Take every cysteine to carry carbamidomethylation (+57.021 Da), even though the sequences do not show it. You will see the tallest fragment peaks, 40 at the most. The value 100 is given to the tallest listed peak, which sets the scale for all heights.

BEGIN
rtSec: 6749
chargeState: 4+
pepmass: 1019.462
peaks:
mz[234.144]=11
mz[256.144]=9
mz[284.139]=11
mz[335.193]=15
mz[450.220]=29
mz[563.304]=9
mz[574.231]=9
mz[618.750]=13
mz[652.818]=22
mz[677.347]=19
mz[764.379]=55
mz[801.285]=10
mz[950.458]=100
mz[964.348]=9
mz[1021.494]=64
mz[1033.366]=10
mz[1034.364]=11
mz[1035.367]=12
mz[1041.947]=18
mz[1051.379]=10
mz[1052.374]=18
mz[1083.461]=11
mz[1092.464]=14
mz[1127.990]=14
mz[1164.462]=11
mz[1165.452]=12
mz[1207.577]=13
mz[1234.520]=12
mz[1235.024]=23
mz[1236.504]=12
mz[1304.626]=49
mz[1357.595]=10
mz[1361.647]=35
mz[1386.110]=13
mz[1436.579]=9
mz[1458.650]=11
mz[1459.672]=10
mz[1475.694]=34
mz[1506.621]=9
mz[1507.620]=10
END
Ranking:
#1 HM(+15.99)NADTDYSIAEAAFN(+0.98)KGETAMTINGPWAWSNIDTSK, 45%
Ion assignments: [(234.144, "y2"), (335.193, "y3"), (450.220, "y4"), (563.304, "y5"), (677.347, "y6"), (764.379, "y7"), (950.458, "y8"), (1021.494, "y9"), (1207.577, "y10"), (1304.626, "y11"), (652.818, "y11^2"), (1361.647, "y12"), (1475.694, "y13"), (801.285, "b7"), (964.348, "b8"), (1051.379, "b9"), (1164.462, "b10"), (1506.621, "b14"), (1041.947, "b19^2"), (1092.464, "b20^2"), (1127.990, "b21^2"), (1357.595, "b25^2"), (1386.110, "b26^2"), (1033.366, "b9-18"), (1083.461, "b20-18^2"), (1235.024, "b23-18^2"), (256.144, "internal-PW-28"), (284.139, "internal-PW"), (1034.364, "b9-18 M+1"), (1035.367, "b9-18 M+2"), (1507.620, "b14 M+1")]

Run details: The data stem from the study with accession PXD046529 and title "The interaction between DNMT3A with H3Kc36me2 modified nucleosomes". The sample comes from Homo sapiens. The sample: material: recombinant DNMT3A1 (1-427) in complex with H3Kc36me2 nucleosomes; treatment: EDC/sulfo-NHS cross-linking; extract: gel bands above DNMT3A1 1-427, tryptic digest. Protease used: trypsin. Recorded on Orbitrap Fusion Lumos.